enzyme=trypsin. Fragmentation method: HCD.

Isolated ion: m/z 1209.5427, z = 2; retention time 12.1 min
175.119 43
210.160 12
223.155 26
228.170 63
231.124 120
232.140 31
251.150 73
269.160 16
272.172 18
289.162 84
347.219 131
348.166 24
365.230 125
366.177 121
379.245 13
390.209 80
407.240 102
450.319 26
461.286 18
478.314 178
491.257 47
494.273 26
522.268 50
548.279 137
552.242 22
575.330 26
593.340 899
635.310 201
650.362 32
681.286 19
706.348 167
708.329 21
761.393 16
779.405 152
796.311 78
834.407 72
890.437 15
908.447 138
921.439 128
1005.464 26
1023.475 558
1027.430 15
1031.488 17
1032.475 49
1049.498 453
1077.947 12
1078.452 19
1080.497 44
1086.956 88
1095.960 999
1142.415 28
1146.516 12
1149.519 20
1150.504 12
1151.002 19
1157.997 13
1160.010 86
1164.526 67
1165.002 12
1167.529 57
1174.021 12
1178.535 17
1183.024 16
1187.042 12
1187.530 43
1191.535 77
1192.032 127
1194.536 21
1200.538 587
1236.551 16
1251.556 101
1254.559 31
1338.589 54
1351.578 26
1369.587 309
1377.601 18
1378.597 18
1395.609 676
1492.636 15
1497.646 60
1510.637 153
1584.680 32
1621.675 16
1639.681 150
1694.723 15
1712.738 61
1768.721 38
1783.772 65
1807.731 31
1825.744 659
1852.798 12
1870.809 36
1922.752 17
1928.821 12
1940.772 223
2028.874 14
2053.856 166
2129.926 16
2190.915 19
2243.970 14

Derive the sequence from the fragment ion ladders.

Charge 2+ and m/z 1209.5427 put the neutral mass of the precursor at 2417.071 Da.

y-ion ladder, read starting at the C-terminus, from H2O plus a proton (19.018):
y1 175.119: +156.101 = R
y2 232.140: +57.021 = G
y3 289.162: +57.022 = G
y4 390.209: +101.047 = T
y5 491.257: +101.048 = T
y6 548.279: +57.022 = G
y7 635.310: +87.031 = S
y8 706.348: +71.038 = A
y9 834.407: +128.059 = Q
y10 921.439: +87.032 = S
y11 1049.498: +128.059 = Q
y12 1164.526: +115.028 = D
y13 1251.556: +87.030 = S
y14 1338.589: +87.033 = S
y15 1395.609: +57.020 = G
y16 1510.637: +115.028 = D
y17 1639.681: +129.044 = E
y18 1768.721: +129.040 = E
y19 1825.744: +57.023 = G
y20 1940.772: +115.028 = D
y21 2053.856: +113.084 = L/I
y22 2190.915: +137.059 = H
Remainder from the last y ion to MH+: 227.16 = maybe K + V; order not shown

Here is the b series, read from the N-terminus and starting from a proton (1.007):
b2 228.170: +227.163 = maybe K + V; order not shown
b3 365.230: +137.060 = H
b4 478.314: +113.084 = L/I
b5 593.340: +115.026 = D
b6 650.362: +57.022 = G
b7 779.405: +129.043 = E
b8 908.447: +129.042 = E
b9 1023.475: +115.028 = D
b10 1080.497: +57.022 = G
b11 1167.529: +87.032 = S
b12 1254.559: +87.030 = S
b13 1369.587: +115.028 = D
b14 1497.646: +128.059 = Q
b15 1584.680: +87.034 = S
b16 1712.738: +128.058 = Q
b17 1783.772: +71.034 = A
b18 1870.809: +87.037 = S
b20 2028.874: +158.065 = maybe A + S, or G + T; order not shown
b21 2129.926: +101.052 = T
b 2243.970: +114.044 = maybe N, or G + G
Remainder from the last b ion to MH+ minus water: 156.10 = R

Together the steps give [227.163 Da]HLDGEEDGSSDQSQASGTTGGR, with each open stretch written as its mass. Read L as L or I.

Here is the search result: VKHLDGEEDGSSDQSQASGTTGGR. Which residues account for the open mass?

The gap of 227.163 is VK, calculated 227.163.
Its calculated mass is 2417.069 Da, and the precursor gives 2417.071.

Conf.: 0.99
Fragment annotation: {"175.119": "y1", "210.160": "b2-H2O", "223.155": "internal-HL-CO", "228.170": "b2", "232.140": "y2", "251.150": "internal-HL", "289.162": "y3", "347.219": "b3-H2O", "365.230": "b3", "366.177": "internal-HLD", "379.245": "internal-KHL", "390.209": "y4", "450.319": "a4", "461.286": "b4-NH3", "478.314": "b4", "491.257": "y5", "494.273": "internal-KHLD", "548.279": "y6", "575.330": "b5-H2O", "593.340": "b5", "635.310": "y7", "650.362": "b6", "706.348": "y8", "761.393": "b7-H2O", "779.405": "b7", "834.407": "y9", "890.437": "b8-H2O", "908.447": "b8", "921.439": "y10", "1005.464": "b9-H2O", "1023.475": "b9", "1027.430": "y21 2+", "1031.488": "y11-H2O", "1032.475": "y11-NH3", "1049.498": "y11", "1080.497": "b10", "1086.956": "y22-H2O 2+", "1095.960": "y22 2+", "1146.516": "y12-H2O", "1149.519": "b11-H2O", "1150.504": "b11-NH3", "1151.002": "y23-H2O 2+", "1160.010": "y23 2+", "1164.526": "y12", "1167.529": "b11", "1200.538": "parent-H2O 2+", "1236.551": "b12-H2O", "1251.556": "y13", "1254.559": "b12", "1338.589": "y14", "1351.578": "b13-H2O", "1369.587": "b13", "1377.601": "y15-H2O", "1378.597": "y15-H2O isotope", "1395.609": "y15", "1492.636": "y16-H2O", "1497.646": "b14", "1510.637": "y16", "1584.680": "b15", "1621.675": "y17-H2O", "1639.681": "y17", "1694.723": "b16-H2O", "1712.738": "b16", "1768.721": "y18", "1783.772": "b17", "1807.731": "y19-H2O", "1825.744": "y19", "1852.798": "b18-H2O", "1870.809": "b18", "1922.752": "y20-H2O", "1940.772": "y20", "2028.874": "b20", "2053.856": "y21", "2129.926": "b21", "2190.915": "y22", "2243.970": "b23"}